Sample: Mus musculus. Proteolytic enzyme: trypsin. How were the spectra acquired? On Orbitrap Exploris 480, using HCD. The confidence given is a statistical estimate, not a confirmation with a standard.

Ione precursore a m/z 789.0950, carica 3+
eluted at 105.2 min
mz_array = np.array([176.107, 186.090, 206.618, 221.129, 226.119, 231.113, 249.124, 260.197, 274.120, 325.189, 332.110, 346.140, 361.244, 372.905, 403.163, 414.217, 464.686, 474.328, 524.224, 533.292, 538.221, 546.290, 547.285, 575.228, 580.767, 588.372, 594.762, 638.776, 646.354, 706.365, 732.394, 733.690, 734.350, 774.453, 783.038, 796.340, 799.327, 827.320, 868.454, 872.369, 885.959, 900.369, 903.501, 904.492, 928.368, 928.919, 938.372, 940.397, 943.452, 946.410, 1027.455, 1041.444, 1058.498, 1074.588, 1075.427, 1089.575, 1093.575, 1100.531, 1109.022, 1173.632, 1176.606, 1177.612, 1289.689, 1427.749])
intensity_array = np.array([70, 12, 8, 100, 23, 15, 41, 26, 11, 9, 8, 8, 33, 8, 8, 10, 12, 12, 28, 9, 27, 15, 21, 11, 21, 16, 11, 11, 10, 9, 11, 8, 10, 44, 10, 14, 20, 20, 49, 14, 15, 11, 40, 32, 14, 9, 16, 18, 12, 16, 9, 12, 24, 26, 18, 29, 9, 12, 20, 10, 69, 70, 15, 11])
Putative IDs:
1. LGESRDPLPQVVGLTASVGVGDAK: 90%
Modifications: none | Calculated mass: 2364.2649 Da | Precursor error: -0.7 ppm | From protein: Antiviral innate immune response receptor RIG-I (Rigi, Q6Q899) | Location: 396-419 | Protein's organism: Mus musculus | Precursor neutral mass: 2364.263 Da | Order not fixed by the main ion series: L1-L8, P9-Q10, G13-A16, S17-V18, G19-K24
Assigned peaks: 546.29 y6, 547.29 b10++, 646.35 b12++, 732.39 y8, 868.45 b8, 903.50 y19-NH3++, 1074.59 y12, 1089.58 y22-NH3++, 1093.58 b10, 1173.63 y13
Probably co-isolated: FTDDDKTDHLSWEWNLTIK, charge 3, m/z 788.71; its peaks: 249.12 b2, 260.20 y2, 361.24 y3, 474.33 y4, 588.37 y5, 774.45 y6, 938.37 b8, 1176.61 y9, 1289.69 y10